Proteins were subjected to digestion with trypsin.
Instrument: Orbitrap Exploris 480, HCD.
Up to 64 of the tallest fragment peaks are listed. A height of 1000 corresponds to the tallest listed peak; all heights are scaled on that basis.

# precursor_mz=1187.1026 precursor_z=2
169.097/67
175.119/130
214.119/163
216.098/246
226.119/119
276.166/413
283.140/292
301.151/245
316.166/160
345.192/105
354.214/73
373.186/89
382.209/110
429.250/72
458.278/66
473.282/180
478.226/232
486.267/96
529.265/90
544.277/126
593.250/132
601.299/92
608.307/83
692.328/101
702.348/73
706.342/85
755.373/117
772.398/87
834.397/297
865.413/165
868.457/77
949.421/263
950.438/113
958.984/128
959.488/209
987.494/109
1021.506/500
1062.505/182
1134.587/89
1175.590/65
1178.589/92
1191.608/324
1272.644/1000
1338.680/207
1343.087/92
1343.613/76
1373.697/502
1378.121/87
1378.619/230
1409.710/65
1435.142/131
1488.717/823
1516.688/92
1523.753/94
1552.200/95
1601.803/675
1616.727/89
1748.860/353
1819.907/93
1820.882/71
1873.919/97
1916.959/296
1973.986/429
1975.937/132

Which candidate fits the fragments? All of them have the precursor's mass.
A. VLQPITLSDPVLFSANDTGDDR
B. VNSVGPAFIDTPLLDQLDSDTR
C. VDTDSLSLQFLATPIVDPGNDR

VNSVGPAFIDTPLLDQLDSDTR (B).

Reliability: 99%
Annotation: 169.097 int. PA, 175.119 y1, 214.119 b2, 226.119 int. GPA, 276.166 y2, 283.140 b3-H2O, 301.151 b3, 316.166 int. PAF, 373.186 y3-H2O, 382.209 b4-H2O, 429.250 int. PAFI, 478.226 y4, 544.277 int. PAFID, 593.250 y5, 608.307 b7-NH3, 706.342 y6, 755.373 b8-NH3, 772.398 b8, 834.397 y7, 868.457 b9-NH3, 949.421 y8, 958.984 y17²⁺, 959.488 y17²⁺ M+1, 987.494 y18²⁺, 1062.505 y9, 1175.590 y10, 1178.589 parent-NH3²⁺, 1272.644 y11, 1373.697 y12, 1488.717 y13, 1601.803 y14, 1748.860 y15, 1819.907 y16, 1916.959 y17, 1973.986 y18